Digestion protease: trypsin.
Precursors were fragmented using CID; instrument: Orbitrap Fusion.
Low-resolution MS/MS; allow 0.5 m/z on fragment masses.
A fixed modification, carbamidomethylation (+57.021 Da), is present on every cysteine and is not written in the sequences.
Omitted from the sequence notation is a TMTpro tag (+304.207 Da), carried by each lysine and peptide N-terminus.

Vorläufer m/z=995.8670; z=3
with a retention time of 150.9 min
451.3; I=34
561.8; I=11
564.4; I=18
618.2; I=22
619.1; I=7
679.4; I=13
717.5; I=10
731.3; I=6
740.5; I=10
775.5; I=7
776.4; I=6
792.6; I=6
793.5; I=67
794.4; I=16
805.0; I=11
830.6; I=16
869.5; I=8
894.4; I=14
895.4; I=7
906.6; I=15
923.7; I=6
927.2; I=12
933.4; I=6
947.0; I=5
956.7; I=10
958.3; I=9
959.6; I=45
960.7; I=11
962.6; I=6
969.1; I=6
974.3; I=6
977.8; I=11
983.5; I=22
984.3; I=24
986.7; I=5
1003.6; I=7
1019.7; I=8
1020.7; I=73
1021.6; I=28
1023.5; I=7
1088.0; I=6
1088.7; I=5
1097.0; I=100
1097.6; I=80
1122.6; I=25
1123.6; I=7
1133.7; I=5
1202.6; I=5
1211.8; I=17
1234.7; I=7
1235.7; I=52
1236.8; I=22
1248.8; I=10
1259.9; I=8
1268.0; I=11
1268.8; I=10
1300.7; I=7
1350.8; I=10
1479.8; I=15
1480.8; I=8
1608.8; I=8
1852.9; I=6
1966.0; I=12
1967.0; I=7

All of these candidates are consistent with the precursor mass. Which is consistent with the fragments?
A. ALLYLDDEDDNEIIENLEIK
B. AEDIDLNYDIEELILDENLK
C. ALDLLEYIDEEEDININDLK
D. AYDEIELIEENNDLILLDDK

Select C (ALDLLEYIDEEEDININDLK). Looking at matched b and y ions, we get 3 for A, 2 for B, 18 for C and 7 for D.

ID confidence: 99%
Fragment annotation:
ion	m/z
y1	451.3
b7 2+	561.8
y2	564.4
y3	679.4
b4	717.5
b10 2+	740.5
y4-H2O	775.5
y4	793.5
y4 isotope	794.4
b11 2+	805.0
b5	830.6
b12 2+	869.5
y5	906.6
b13 2+	927.2
b6	959.6
b6 isotope	960.7
b14 2+	983.5
y6-NH3	1003.6
y6	1020.7
y6 isotope	1021.6
b16 2+	1097.0
b7	1122.6
b7 isotope	1123.6
y7	1133.7
b18-H2O 2+	1202.6
b18 2+	1211.8
b8	1235.7
b8 isotope	1236.8
y8	1248.8
b19 2+	1268.0
b9	1350.8
b10	1479.8
b10 isotope	1480.8
b11	1608.8
b13	1852.9
b14	1966.0
b14 isotope	1967.0